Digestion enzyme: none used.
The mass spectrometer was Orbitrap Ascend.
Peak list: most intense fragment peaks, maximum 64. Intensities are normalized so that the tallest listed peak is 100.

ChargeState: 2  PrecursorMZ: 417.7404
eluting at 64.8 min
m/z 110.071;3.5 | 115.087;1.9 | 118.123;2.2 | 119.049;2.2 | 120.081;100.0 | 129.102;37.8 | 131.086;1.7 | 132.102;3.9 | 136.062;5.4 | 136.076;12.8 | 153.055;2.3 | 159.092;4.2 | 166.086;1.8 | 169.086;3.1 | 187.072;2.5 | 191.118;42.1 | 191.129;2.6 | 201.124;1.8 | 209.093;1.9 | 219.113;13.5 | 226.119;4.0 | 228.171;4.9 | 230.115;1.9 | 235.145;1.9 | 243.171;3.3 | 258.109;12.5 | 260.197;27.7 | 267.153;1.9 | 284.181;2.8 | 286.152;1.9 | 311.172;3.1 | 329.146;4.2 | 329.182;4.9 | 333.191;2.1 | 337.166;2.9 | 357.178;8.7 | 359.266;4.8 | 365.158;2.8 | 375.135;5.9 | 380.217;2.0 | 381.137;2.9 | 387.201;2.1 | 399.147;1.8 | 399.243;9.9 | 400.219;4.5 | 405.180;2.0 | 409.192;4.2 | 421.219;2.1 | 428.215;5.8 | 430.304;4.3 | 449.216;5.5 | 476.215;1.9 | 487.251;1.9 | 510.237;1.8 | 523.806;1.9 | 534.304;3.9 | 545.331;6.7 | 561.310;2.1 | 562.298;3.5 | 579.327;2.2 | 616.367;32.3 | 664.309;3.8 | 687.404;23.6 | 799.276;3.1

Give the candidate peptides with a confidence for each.
FAADAVKL
Certainty: secure, 99%

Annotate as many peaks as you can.
imm. F: 120.081
a2: 191.118
y6: 616.367
y2: 260.197
y7: 687.404
b2: 219.113
internal AAD: 258.109
internal ADAV: 357.178
y5: 545.331
internal VK: 228.171
y3: 359.266
y4: 430.304
internal AADA: 329.146
y1: 132.102
y2-NH3: 243.171
internal AD: 187.072
b4: 405.180
b5: 476.215

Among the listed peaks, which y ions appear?
y1, y2, y3, y4, y5, y6 and y7.

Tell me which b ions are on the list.
b2, b4 and b5.